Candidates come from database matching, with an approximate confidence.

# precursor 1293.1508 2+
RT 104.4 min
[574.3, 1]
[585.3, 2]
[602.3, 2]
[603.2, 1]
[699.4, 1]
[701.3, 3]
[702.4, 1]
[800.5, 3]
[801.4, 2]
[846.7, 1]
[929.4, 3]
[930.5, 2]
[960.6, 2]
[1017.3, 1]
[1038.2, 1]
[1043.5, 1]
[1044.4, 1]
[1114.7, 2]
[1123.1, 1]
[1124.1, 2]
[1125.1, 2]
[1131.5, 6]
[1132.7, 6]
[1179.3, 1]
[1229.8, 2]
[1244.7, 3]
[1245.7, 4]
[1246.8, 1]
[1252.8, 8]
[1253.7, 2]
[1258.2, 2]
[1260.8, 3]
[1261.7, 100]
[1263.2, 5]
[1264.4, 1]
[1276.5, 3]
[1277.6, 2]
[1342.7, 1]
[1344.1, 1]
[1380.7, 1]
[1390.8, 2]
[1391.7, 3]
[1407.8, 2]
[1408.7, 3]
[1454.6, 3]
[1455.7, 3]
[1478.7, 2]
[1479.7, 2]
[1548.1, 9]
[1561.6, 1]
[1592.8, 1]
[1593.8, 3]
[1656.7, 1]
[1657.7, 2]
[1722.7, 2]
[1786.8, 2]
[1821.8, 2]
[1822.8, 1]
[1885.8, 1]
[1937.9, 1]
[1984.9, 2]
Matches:
  (tmt)-GWEVVESDLYAM(ox)NFNPIISR | 0.90
Elemental formula: C114[13C]4H178N27[15N]O35S
Error: +1.4 ppm
Bond coverage: 8 of 19
Species: Homo sapiens
Order not fixed by the main ion series: G1-E3, S7-D8, Y10-A11, M12-F14, N15-R20
Interpreted peaks: 602.3 is b3, 699.4 is y6, 701.3 is b4, 702.4 is b4 13C, 800.5 is b5, 801.4 is b5 13C, 929.4 is b6, 930.5 is b6 13C, 1131.5 is b8, 1244.7 is b9, 1478.7 is b11, 1479.7 is b11 13C, 1722.7 is b13-NH3

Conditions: The sample was sourced from Homo sapiens. Sample details: material: bronchoalveolar lavage fluid supernatant; mixed groups: active TB pretreatment and end of treatment in one TMT set; extract: albumin and IgG depleted, C18 StageTip fractionated peptides; fraction: fraction 6. The protease here was trypsin. Fragmentation: CID; instrument: Orbitrap Fusion Lumos. Fragments were measured at unit resolution, so match them within 0.5 m/z.